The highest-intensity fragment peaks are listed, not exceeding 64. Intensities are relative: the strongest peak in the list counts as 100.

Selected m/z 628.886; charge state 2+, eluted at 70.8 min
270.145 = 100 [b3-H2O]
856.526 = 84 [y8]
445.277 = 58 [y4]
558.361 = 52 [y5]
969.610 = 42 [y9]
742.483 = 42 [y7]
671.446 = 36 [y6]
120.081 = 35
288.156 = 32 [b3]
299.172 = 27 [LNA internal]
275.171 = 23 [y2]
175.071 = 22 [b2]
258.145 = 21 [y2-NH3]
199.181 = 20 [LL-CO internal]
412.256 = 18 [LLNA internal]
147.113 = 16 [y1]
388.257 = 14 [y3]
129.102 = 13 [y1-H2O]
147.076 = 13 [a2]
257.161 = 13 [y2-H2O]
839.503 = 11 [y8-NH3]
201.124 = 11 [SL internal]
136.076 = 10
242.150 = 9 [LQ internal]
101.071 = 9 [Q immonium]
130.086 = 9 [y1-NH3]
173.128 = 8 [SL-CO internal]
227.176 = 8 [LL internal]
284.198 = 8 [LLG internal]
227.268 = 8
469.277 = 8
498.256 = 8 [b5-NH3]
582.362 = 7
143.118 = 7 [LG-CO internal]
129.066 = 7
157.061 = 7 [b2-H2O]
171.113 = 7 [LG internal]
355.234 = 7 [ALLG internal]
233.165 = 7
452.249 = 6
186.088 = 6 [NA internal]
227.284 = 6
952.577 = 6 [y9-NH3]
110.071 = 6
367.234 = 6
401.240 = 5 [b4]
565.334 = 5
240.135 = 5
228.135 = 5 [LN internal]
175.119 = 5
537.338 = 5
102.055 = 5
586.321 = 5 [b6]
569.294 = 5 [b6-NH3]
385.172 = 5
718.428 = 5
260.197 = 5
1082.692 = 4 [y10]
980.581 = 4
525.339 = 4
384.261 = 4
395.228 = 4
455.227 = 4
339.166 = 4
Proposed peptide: SSLLNALLGLQK (confidence 99%)
Theoretical neutral mass: 1255.7500 Da | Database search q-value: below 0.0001 | Residues whose order the peaks leave open: none

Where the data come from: Protease used: trypsin. Fragmentation | HCD.